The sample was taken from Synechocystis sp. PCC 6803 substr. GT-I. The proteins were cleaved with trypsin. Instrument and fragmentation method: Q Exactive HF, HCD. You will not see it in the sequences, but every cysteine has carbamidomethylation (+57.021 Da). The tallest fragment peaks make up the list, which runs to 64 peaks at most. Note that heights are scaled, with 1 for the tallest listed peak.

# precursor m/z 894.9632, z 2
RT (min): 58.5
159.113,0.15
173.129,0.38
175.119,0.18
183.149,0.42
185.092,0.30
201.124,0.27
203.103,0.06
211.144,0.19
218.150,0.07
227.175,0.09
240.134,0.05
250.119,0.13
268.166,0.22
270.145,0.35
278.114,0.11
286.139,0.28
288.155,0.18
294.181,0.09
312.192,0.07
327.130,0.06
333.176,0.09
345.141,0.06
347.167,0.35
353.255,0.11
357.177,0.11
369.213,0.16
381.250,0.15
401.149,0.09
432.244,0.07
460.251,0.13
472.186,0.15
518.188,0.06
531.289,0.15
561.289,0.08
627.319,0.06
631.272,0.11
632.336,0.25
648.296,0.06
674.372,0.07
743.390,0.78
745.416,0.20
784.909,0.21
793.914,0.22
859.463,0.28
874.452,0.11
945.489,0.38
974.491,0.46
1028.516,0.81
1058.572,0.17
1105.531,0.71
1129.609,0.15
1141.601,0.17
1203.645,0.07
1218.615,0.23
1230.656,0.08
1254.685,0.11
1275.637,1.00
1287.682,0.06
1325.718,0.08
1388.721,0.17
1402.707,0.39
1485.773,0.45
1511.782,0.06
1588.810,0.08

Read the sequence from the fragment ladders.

With a charge of 2+, the precursor at m/z 894.9632 amounts to 1787.912 Da as a neutral molecule.

y ladder as read from the C-terminus, with water plus a proton (19.018) as the base:
y1 175.119: +156.101 = R
y3 347.167: +172.048 = a mass that would fit D + G
y4 460.251: +113.084 = L/I
y5 531.289: +71.038 = A
y6 632.336: +101.047 = T
y7 745.416: +113.080 = L/I
y8 859.463: +114.047 = N
y9 974.491: +115.028 = D
y10 1105.531: +131.040 = M
y11 1218.615: +113.084 = L/I
y12 1275.637: +57.022 = G
y13 1388.721: +113.084 = L/I
y14 1485.773: +97.052 = P
From the last y ion to the intact peptide (MH+): 303.15 = a mass that would fit M(+15.99) + R

The steps fix [303.15]PLGLMDNLTAL[172.048]R, where a mass stands for residues that they leave open. Each L may be isoleucine.

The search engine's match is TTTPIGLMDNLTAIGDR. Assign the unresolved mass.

- TTT: calculated 303.143, observed 303.15
- GD: calculated 172.048, observed 172.048
Calculated mass 1787.909 Da; observed 1787.912 Da.

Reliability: confident
Peaks accounted for:
mz,ion
175.119,y(1)
183.149,internal PI-CO
185.092,b(2)-H2O
203.103,b(2)
211.144,internal PI
268.166,internal PIG
286.139,b(3)-H2O
294.181,internal TPI-H2O
312.192,internal TPI
347.167,y(3)
357.177,internal AIGD
369.213,internal TPIG
381.250,internal PIGL
460.251,y(4)
531.289,y(5)
627.319,internal PIGLMD
632.336,y(6)
743.390,y(14)^2
745.416,y(7)
784.909,y(15)-H2O^2
793.914,y(15)^2
859.463,y(8)
974.491,y(9)
1105.531,y(10)
1218.615,y(11)
1275.637,y(12)
1388.721,y(13)
1485.773,y(14)